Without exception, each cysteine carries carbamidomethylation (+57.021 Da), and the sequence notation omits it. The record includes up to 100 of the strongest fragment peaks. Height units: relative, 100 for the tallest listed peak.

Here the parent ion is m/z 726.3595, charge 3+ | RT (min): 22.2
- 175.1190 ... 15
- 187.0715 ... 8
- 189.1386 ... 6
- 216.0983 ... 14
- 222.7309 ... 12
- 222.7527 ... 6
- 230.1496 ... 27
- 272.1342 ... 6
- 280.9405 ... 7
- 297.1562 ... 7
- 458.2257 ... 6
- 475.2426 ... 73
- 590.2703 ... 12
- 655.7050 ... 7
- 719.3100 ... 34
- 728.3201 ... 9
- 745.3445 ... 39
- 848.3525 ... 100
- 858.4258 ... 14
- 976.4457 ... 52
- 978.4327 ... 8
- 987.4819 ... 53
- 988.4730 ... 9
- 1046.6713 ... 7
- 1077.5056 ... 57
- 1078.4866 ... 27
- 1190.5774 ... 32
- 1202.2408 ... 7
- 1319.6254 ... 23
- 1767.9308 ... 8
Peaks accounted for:
175.1190	y1 +R
475.2426	y3 +WN
590.2703	y4 +D
719.3100	y5 +E
848.3525	y6 +E
976.4457	y7 +K
1077.5056	y8 +T
1190.5774	y9 +I
1319.6254	y10 +E
745.3445	b7
858.4258	b8 +I
987.4819	b9 +E
272.1342	y2-NH3
297.1562	b3-H2O
728.3201	b7-NH3
187.0715	internal-GE
216.0983	internal-SQ
230.1496	internal-TK
458.2257	internal-TNIE
ID: KGESQTNIEITKEEDWNR
Chance of being right: 99%
Modified residues: none
Theoretical neutral mass: 2176.0396 Da
Bonds covered: 10 of 17
Protein match: T-complex protein 1 subunit gamma (SMACR_02519, A0A8S8ZL63)
Protein positions: 249-266
Organism: Sordaria macrospora
Neutral mass: 2176.057 Da

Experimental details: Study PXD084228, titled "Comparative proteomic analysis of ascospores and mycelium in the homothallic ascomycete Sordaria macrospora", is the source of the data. The biological source of the sample is Sordaria macrospora. The study compares the proteomes of wild-type Sordaria macrospora sexual spores (ascospores) and vegetative mycelium to understand spore stress resistance. Three biological replicates per stage were analysed by label-free quantitative LC-MS after gel fractionation of each sample. Mycelium (liquid SWG, 4 days) or ascospores (solid SWG, 9-12 days) ground in liquid nitrogen, lysed; 12% SDS-PAGE lanes cut into 6 slices, in-gel digestion, C18 STAGE tips; nanoLC C18 on Q Exactive HF, data-dependent top-10 HCD. Sample details: genotype: wild type; medium: SWG medium. Enzyme: trypsin. Which instrument and fragmentation? Q Exactive HF and HCD.